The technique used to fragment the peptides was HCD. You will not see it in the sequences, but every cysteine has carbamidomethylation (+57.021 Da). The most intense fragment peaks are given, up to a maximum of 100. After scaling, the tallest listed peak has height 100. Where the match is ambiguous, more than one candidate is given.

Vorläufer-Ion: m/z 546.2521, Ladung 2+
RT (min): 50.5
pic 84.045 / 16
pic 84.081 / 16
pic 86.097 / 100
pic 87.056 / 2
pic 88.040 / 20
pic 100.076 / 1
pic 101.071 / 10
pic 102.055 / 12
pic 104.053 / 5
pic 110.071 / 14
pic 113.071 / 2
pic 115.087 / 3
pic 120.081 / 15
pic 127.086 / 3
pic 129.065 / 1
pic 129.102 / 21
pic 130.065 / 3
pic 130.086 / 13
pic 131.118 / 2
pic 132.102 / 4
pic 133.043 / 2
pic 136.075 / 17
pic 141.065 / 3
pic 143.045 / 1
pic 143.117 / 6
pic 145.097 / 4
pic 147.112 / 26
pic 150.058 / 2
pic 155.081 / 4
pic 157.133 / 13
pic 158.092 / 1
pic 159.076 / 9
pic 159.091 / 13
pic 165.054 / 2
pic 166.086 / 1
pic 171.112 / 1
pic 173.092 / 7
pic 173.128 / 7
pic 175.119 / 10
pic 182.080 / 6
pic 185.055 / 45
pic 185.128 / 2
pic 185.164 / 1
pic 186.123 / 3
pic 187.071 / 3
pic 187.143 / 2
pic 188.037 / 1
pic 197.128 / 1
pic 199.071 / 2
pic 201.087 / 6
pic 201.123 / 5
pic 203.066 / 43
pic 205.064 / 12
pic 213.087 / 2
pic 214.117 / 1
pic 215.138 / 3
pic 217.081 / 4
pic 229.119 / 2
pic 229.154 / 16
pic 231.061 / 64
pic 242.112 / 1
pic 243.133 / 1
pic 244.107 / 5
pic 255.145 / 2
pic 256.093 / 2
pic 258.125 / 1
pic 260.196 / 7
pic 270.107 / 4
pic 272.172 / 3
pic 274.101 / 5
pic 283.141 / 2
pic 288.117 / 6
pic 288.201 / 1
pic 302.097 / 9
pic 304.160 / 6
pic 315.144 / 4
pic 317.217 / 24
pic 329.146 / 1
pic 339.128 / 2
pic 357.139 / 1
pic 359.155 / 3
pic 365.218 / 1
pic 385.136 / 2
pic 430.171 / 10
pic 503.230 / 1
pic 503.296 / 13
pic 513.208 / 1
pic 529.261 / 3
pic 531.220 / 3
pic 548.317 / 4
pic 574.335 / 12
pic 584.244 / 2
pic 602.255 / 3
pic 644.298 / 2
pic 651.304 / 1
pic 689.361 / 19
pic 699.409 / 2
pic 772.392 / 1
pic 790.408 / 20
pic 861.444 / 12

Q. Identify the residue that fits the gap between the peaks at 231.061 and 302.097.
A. The distance between the peaks is 71.036, which fits the residue mass of alanine (A), 71.037.

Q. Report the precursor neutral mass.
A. Using (m/z − 1.00728) × 2, the mass is 1090.490 Da.

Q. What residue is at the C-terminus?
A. Lysine [K].

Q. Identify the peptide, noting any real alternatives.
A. DDATDAWGIK (near certain, 99%)

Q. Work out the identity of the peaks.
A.
84.08 → immonium K-NH3
86.10 → immonium L/I
88.04 → a1
129.10 → y1-H2O
130.09 → y1-NH3
143.12 → internal GI-CO
145.10 → internal AT-CO
147.11 → y1
155.08 → internal AT-H2O
159.08 → internal DA-CO
159.09 → immonium W
171.11 → internal GI
173.09 → internal AT
187.07 → internal DA
199.07 → internal TD-H2O
203.07 → a2
217.08 → internal TD
231.06 → b2
244.11 → internal WG
258.13 → internal AW
260.20 → y2
270.11 → internal DAT-H2O
274.10 → a3
288.12 → internal DAT
302.10 → b3
315.14 → internal AWG
317.22 → y3
359.16 → internal ATDA
385.14 → b4-H2O
430.17 → internal DAWG
503.30 → y4
574.34 → y5
689.36 → y6
772.39 → y7-H2O
790.41 → y7
861.44 → y8

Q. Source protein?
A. Stomatin (STOM, P27105), residues 179 to 188.

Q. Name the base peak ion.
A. It is immonium L/I at m/z 86.097: the immonium ion of leucine or isoleucine.

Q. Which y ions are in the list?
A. y1, y2, y3, y4, y5, y6, y7 and y8.

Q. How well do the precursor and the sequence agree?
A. Referenced to the computed m/z of 546.2538, the error is -3.2 ppm.